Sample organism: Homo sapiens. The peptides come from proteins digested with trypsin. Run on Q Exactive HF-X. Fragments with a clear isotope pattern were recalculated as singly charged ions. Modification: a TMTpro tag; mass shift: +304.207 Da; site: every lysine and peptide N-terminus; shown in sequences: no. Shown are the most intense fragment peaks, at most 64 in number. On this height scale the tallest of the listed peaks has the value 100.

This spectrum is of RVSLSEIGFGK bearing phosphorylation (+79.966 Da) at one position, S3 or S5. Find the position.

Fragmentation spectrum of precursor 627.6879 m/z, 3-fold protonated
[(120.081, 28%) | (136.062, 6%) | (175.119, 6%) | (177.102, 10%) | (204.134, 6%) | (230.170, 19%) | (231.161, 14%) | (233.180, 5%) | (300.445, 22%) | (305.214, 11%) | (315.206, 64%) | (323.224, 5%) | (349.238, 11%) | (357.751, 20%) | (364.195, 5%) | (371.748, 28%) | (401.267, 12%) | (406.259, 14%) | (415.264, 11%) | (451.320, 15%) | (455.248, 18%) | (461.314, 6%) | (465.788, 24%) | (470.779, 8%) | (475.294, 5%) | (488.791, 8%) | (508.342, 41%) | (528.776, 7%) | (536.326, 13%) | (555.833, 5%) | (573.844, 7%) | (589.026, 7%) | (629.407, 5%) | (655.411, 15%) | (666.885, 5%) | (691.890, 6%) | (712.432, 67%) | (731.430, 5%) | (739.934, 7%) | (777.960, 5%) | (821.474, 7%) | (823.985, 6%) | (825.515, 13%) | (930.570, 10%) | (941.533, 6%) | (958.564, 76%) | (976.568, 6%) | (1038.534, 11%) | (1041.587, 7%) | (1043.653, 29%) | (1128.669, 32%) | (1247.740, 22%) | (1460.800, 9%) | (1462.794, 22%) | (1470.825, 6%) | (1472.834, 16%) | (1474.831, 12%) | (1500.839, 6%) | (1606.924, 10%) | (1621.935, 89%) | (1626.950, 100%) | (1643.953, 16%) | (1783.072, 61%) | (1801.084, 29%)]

The modification is on S3: RVS(+79.97)LSEIGFGK. With the modification on S3 there is a fit to b3++ at 364.195 and y7 at 1041.587; with it on S5 there is not.

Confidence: 99%
Peak assignments: 958.56 -> b6-H3PO4, 712.43 -> y4, 315.21 -> b3-H3PO4++, 508.34 -> y2, 1128.67 -> b8-H3PO4, 371.75 -> b4-H3PO4++, 120.08 -> imm(F), 455.25 -> b5-H2O++, 451.32 -> y1, 655.41 -> y3, 231.16 -> b1++, 825.52 -> y5, 536.33 -> b7-H3PO4++, 415.26 -> b5-H3PO4++, 305.21 -> cleaved tag, 1038.53 -> b6-H2O, 528.78 -> b6++, 1041.59 -> y7, 461.31 -> b1, 666.89 -> b10-H3PO4++, 629.41 -> b3-H3PO4, 364.20 -> b3++